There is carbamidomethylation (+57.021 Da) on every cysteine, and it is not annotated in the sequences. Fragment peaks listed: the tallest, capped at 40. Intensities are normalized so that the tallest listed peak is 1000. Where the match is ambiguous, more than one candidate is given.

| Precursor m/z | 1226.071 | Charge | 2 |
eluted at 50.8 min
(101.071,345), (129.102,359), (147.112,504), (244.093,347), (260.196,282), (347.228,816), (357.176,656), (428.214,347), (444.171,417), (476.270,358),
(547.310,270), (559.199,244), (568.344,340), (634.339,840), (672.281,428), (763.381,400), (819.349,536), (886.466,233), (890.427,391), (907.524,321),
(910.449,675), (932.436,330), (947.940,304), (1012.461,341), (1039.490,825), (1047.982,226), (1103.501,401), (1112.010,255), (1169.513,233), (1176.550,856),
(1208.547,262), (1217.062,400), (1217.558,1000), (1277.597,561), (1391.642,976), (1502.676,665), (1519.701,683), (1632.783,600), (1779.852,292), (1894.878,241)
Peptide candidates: {"IDQAEDFLQNTHEFESAESLK": "99%"}
Matched intensity: 92%
Backbone bonds with an ion: 20 of 20
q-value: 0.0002
Organism: Homo sapiens
Peak identities: 101.071 [imm. Q], 129.102 [y_1-H2O], 147.112 [y_1], 244.093 [int(DQ)], 260.196 [y_2], 347.228 [y_3], 357.176 [b_3], 428.214 [b_4], 444.171 [int(DQAE)], 476.270 [y_4], 547.310 [y_5], 634.339 [y_6], 672.281 [b_6], 763.381 [y_7], 819.349 [b_7], 890.427 [y_15 2+], 910.449 [y_8], 932.436 [b_8], 947.940 [y_16 2+], 1012.461 [y_17 2+], 1039.490 [y_9], 1047.982 [y_18 2+], 1103.501 [y_19-NH3 2+], 1112.010 [y_19 2+], 1169.513 [y_20 2+], 1176.550 [y_10], 1217.062 [prec-H2O 2+], 1217.558 [prec-NH3 2+], 1277.597 [y_11], 1391.642 [y_12], 1502.676 [y_13-NH3], 1519.701 [y_13], 1632.783 [y_14], 1779.852 [y_15], 1894.878 [y_16]

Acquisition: The analysed material came from Homo sapiens. Experimental condition: material: right atrium biopsy; clinical group: mitral valve regurgitation; fraction: 11. The peptides come from proteins digested with trypsin. Fragmentation by HCD; spectra measured on Q Exactive.